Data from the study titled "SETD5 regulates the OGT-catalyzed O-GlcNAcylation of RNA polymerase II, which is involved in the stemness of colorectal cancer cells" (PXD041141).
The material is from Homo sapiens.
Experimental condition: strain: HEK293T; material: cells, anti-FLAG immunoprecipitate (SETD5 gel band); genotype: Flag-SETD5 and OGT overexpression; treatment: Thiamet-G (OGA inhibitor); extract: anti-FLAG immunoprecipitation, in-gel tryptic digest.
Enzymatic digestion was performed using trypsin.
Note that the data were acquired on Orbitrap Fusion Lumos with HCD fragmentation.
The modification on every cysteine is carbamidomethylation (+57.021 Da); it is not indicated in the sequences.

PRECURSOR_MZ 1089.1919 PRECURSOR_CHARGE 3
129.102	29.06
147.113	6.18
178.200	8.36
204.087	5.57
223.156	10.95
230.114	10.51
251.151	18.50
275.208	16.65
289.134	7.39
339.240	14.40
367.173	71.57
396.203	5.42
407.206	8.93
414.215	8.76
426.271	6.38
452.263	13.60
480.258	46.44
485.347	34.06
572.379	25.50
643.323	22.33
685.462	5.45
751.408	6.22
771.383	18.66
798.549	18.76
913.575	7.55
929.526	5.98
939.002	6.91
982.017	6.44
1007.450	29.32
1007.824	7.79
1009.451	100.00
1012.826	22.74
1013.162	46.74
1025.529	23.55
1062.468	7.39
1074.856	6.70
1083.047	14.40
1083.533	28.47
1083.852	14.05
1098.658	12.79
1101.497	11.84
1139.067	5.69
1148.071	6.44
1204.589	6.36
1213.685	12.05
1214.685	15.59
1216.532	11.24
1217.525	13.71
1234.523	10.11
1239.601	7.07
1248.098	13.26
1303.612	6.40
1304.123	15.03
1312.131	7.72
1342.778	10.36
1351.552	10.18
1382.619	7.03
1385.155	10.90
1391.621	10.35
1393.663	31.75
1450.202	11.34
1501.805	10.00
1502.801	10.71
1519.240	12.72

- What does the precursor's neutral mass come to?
  Mass (neutral) 3264.554 Da, computed as (m/z − 1.00728) × 3.

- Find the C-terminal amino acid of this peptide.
  K (lysine).

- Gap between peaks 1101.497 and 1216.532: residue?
  Gap: 115.035 | Match: asparagine (N) with deamidation | Residue mass: 115.027

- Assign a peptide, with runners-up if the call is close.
  * TQHLYQSNEN[+0.9840]SSSSSICKDNADLLSPLKK, probability 99%

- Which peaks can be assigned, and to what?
  y1-H2O+ 129.102, y1+ 147.113, internal-HL-CO 223.156, b2+ 230.114, internal-HL 251.151, y2+ 275.208, internal-CK 289.134, internal-PLK 339.240, b3+ 367.173, internal-HLY 414.215, internal-SPLK 426.271, a4+ 452.263, b4+ 480.258, y4+ 485.347, y5+ 572.379, b5+ 643.323, y6+ 685.462, y13++ 751.408, b6+ 771.383, y7+ 798.549, y8+ 913.575, y18++ 982.017, y27+++ 1012.826, y27+++ M+1 1013.162, y19++ 1025.529, y20++ 1083.047, p-NH3+++ 1083.533, y10+ 1098.658, b9+ 1101.497, y21-NH3++ 1139.067, y22++ 1204.589, y11+ 1213.685, y11+ M+1 1214.685, b10+ 1216.532, b22++ 1234.523, y23-NH3++ 1239.601, y23++ 1248.098, y24-NH3++ 1303.612, y24-NH3++ M+1 1304.123, y24++ 1312.131, b25-NH3++ 1382.619, y25-NH3++ 1385.155, y25++ 1393.663, y26++ 1450.202, y13+ 1501.805, y13+ M+1 1502.801